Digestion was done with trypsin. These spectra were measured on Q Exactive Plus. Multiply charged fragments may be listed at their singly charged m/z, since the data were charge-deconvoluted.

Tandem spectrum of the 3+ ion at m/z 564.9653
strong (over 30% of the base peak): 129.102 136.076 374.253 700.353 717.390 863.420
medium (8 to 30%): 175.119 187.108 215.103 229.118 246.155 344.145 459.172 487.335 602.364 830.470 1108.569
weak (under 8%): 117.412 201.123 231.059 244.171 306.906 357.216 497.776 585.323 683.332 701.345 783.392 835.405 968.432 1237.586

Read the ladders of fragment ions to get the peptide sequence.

Neutral precursor mass: 1691.874 Da, from m/z 564.9653 at charge 3+.

y series, C-terminal residue first, counted from water plus a proton (19.018):
y1 175.119: +156.101 = R
y2 246.155: +71.036 = A
y3 374.253: +128.098 = K
y4 487.335: +113.082 = L/I
y5 602.364: +115.029 = D
y6 717.390: +115.026 = D
y7 830.470: +113.080 = L/I
y9 1108.569: +278.099 = tentatively D + Y, or F + M, order unknown
Delta (MH+ - last y): 584.31 = a gap, left open

Beginning at a proton (1.007), read the b ions from the N-terminus:
b(n) 357.216: +356.209 = a gap, left open
b(n) 585.323: +228.107 = tentatively D + L/I, or E + V, or M + P, order unknown
b(n) 700.353: +115.030 = D
b(n) 863.420: +163.067 = Y

That gives <gap 356.209><gap 228.107>DYLDDLKAR; these steps do not settle the rest. L = Leu or Ile.

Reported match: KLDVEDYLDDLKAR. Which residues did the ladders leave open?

KLD weighs 356.206, for the gap of 356.209.
VE weighs 228.111, for the gap of 228.107.
Its calculated mass is 1691.873 Da, and the precursor gives 1691.874.

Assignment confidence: 99%
Identified fragments: 136.076 imm(Y), 175.119 y1, 187.108 DV-CO internal, 201.123 LD-CO internal, 215.103 DV internal, 229.118 LD internal, 244.171 y4^2, 246.155 y2, 344.145 DVE internal, 357.216 b3, 374.253 y3, 459.172 DVED internal, 487.335 y4, 585.323 b5, 602.364 y5, 683.332 b6-NH3, 700.353 b6, 717.390 y6, 830.470 y7, 863.420 b7, 1108.569 y9, 1237.586 y10